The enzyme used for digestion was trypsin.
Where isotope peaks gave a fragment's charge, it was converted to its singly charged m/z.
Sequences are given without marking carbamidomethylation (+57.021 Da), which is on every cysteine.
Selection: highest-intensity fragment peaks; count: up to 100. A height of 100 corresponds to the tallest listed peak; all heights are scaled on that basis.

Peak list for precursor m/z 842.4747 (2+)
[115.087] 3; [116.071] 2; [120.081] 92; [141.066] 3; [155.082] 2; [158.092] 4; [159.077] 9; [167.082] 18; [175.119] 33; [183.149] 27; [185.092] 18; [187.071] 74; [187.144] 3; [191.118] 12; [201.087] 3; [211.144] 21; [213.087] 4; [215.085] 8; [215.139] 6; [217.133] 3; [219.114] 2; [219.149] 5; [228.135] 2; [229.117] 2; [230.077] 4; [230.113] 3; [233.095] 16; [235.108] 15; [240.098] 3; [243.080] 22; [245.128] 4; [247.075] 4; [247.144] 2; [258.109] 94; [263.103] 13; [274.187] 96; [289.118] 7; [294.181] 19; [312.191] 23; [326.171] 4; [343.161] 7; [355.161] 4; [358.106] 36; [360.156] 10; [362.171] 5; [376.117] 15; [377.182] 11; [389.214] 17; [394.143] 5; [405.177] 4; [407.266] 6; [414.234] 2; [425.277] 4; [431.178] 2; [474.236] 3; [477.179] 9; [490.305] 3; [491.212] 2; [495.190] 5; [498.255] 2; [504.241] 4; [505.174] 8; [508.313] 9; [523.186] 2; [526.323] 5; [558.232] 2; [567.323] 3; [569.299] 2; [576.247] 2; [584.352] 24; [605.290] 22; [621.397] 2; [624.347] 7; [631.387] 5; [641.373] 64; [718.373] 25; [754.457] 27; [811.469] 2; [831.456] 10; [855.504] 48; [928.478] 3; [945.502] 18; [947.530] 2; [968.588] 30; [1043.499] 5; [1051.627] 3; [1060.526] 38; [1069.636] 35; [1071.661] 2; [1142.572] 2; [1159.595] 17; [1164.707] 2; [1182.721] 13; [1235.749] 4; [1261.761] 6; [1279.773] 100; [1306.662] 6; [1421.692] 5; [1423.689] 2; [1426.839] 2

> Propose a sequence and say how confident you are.
1) GEAFPLTLTLGPGAALR - firm

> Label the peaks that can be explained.
120.081 = immonium F; 155.082 = int(GP); 158.092 = y1-NH3; 159.077 = a2; 175.119 = y1; 183.149 = int(PL-CO); 187.071 = b2; 187.144 = int(LT-CO); 191.118 = int(AF-CO); 201.087 = int(EA); 211.144 = int(PL); 215.139 = int(LT); 217.133 = int(FP-CO); 219.114 = int(AF); 230.113 = a3; 240.098 = b3-H2O; 245.128 = int(FP); 258.109 = b3; 294.181 = int(PLT-H2O); 312.191 = int(PLT); 377.182 = a4; 405.177 = b4; 425.277 = int(PLTL); 526.323 = int(PLTLT); 567.323 = y6-NH3; 584.352 = y6; 624.347 = y7-NH3; 631.387 = y13-H2O^2; 641.373 = y7; 754.457 = y8; 855.504 = y9; 968.588 = y10; 1051.627 = y11-H2O; 1069.636 = y11; 1164.707 = y12-H2O; 1182.721 = y12; 1261.761 = y13-H2O; 1279.773 = y13; 1426.839 = y14

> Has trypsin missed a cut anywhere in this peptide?
There are none.

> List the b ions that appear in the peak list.
b2, b3 and b4.

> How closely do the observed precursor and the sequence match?
Expected m/z 842.4751; deviation -0.4 ppm.

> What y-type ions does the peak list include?
y1, y6, y7, y8, y9, y10, y11, y12, y13 and y14.